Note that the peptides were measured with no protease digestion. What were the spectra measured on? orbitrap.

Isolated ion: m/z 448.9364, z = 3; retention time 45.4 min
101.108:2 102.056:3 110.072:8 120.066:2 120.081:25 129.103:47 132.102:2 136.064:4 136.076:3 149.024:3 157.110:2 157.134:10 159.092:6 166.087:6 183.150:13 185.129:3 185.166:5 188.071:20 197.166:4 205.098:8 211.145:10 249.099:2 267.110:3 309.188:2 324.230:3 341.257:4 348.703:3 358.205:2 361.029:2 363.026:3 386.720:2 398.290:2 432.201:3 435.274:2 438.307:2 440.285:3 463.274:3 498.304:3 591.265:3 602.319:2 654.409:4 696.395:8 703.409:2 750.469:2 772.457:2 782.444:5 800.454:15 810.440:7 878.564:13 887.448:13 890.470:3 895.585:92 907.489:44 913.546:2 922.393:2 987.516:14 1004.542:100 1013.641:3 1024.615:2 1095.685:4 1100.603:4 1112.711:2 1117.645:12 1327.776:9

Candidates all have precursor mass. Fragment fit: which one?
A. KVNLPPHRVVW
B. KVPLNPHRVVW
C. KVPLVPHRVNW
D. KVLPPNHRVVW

D, namely KVLPPNHRVVW. Series b and y, matched ions: 4 for A, 6 for B, 4 for C and 9 for D.

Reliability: 0.99
Annotation:
m/z 101.108: a1
m/z 110.072: immonium H
m/z 159.092: immonium W
m/z 205.098: y1
m/z 211.145: b2-NH3
m/z 324.230: b3-NH3
m/z 341.257: b3
m/z 348.703: y5²⁺
m/z 438.307: b4
m/z 463.274: b8-NH3²⁺
m/z 602.319: PPNHR internal
m/z 696.395: y5
m/z 810.440: y6
m/z 890.470: y7-NH3
m/z 907.489: y7
m/z 987.516: y8-NH3
m/z 1004.542: y8
m/z 1024.615: b9-NH3
m/z 1100.603: y9-NH3
m/z 1117.645: y9